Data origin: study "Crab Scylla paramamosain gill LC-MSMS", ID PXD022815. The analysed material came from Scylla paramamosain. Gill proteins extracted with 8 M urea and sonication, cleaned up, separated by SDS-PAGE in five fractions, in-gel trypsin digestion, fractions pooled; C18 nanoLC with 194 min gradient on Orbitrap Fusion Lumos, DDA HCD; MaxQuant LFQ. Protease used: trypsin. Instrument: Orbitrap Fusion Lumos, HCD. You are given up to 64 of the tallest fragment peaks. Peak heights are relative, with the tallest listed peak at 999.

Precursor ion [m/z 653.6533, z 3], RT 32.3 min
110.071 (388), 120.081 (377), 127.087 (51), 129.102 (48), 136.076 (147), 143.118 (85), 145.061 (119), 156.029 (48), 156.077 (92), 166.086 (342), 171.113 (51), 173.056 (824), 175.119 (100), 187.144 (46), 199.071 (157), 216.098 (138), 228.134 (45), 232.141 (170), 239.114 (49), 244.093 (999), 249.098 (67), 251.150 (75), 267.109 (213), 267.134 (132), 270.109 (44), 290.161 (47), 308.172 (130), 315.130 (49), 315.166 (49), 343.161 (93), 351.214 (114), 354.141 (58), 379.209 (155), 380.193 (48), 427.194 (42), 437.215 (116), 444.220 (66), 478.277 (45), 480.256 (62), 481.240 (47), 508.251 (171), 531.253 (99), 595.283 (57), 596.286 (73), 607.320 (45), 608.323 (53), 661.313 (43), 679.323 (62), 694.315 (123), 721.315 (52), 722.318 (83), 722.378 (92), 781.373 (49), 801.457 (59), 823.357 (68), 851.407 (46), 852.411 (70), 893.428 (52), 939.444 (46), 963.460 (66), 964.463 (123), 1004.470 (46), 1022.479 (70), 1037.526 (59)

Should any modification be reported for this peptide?
Modifications to report: none.

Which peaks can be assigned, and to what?
175.119: y1 +R; 232.141: y2 +G; 444.220: y4 +PD; 531.253: y5 +S; 694.315: y6 +Y; 823.357: y7 +E; 481.240: b4; 722.378: b7 +LGA; 1037.526: b10 +VTD; 427.194: y4-NH3; 187.144: a2; 110.071: imm. H; 136.076: imm. Y

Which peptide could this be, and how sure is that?
TLEHLGAVTDVEYSPDGR
Conf.: almost certain